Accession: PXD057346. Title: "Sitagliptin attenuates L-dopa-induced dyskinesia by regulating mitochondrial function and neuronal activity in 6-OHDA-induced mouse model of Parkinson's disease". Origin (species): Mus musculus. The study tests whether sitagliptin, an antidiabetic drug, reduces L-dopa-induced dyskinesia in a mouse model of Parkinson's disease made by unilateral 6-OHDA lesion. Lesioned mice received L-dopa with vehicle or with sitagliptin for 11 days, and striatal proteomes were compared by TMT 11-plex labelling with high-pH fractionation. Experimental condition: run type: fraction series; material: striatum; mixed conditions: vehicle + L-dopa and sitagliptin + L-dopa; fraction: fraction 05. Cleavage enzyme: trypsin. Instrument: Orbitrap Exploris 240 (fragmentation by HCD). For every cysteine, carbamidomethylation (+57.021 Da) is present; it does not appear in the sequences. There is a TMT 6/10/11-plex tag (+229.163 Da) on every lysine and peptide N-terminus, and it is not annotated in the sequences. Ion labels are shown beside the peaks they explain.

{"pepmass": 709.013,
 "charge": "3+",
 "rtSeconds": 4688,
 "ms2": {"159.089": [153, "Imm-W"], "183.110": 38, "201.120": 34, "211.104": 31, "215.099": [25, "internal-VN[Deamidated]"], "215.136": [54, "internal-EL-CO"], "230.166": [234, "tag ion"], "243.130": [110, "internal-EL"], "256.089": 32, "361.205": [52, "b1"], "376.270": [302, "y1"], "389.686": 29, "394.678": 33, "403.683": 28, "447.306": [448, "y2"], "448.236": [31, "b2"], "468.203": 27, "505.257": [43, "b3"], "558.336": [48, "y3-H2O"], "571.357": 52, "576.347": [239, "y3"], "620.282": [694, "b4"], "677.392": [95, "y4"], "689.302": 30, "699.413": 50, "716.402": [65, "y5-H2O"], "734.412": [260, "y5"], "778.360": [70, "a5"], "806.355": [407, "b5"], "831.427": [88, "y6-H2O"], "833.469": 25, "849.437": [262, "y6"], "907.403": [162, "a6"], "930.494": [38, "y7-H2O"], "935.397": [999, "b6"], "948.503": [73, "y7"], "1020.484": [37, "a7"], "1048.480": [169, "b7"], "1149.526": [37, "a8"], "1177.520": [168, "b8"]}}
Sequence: MSGDWELEVN[Deamidated]GTEAK
Confidence in the match: 0.99
Mods: deamidation on N10
Molecular formula: C86[13C]8H147N19[15N]2O32S
Intensity explained: 93%
Bond coverage: 14 of 14
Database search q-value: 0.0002
Neutral mass: 2124.017 Da
Residues whose order the peaks leave open: none